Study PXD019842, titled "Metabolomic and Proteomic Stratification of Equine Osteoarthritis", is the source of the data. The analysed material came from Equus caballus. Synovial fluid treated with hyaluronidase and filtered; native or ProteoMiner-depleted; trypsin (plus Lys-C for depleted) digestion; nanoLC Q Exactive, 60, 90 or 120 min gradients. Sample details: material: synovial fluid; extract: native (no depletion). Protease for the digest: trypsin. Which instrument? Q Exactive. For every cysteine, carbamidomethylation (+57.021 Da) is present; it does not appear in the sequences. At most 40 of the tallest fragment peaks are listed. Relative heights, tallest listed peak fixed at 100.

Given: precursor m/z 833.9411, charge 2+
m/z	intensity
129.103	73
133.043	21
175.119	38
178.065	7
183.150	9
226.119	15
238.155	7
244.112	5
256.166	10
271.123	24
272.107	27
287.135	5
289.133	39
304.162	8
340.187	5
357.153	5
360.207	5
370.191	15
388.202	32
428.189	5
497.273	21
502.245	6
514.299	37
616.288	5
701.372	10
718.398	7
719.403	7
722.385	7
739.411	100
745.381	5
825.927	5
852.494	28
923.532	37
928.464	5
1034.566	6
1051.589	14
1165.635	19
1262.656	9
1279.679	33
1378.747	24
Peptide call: CKVNNQALPQPIER
Estimated confidence: almost certain
Runners-up: none in contention
Modified residues: only the fixed ones; Elemental formula: C70H119N23O22S; Theoretical neutral mass: 1665.8621 Da; Explained intensity: 80%; Cleavages seen: 10 of 13; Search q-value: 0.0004; Stretches of unproven order: C1-K2, P9-Q10, P11-I12
Peak assignments:
y1 175.12
y2 304.16
y4 514.30
y6 739.41
y7 852.49
y8 923.53
y9 1051.59
y10 1165.64
y11 1279.68
y12 1378.75
b2 289.13
b3 388.20
b4 502.25
b5 616.29
b8 928.46
y2-NH3 287.14
y4-NH3 497.27
y6-NH3 722.39
y9-NH3 1034.57
y11-NH3 1262.66
b2-H2O 271.12
b2-NH3 272.11
b3-H2O 370.19
a1 133.04
a3 360.21
internal-PQ 226.12
internal-PIE 340.19
internal-NNQ 357.15
internal-NNQA 428.19